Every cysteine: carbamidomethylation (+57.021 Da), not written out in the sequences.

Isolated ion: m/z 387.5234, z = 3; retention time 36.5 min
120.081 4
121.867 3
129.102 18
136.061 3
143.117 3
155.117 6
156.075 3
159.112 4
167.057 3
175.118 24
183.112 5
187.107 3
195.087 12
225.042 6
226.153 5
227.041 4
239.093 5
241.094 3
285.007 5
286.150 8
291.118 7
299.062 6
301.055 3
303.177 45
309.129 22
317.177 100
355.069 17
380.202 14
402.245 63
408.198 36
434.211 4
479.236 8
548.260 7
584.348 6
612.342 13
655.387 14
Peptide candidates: {"HGNVAS(ph)LVQR": "99%"}
Modified residues: phosphorylation on S6
Calculated mass: 1159.5499 Da
Error: -1.3 ppm
Intensity explained: 54%
Cleavages seen: 7 of 9
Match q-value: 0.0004
Protein match: CD2-associated protein (CD2AP, Q9Y5K6)
Organism: Homo sapiens
Neutral mass: 1159.548 Da
Order not shown by the fragments: H1-G2, S6-L7
Peak identities:
mz,ion
175.118,y1
303.177,y2
402.245,y3
195.087,b2
309.129,b3
408.198,b4
479.236,b5
286.150,y2-NH3
584.348,y5-H3PO4
655.387,y6-H3PO4
291.118,b3-H2O
548.260,b6-H3PO4
380.202,a4

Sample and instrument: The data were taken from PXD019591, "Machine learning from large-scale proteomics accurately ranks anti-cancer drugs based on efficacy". The biological material was derived from Homo sapiens. Sample conditions: material: cancer cell line. The protein sample was treated with trypsin for digestion. MS/MS acquired on Q Exactive Plus.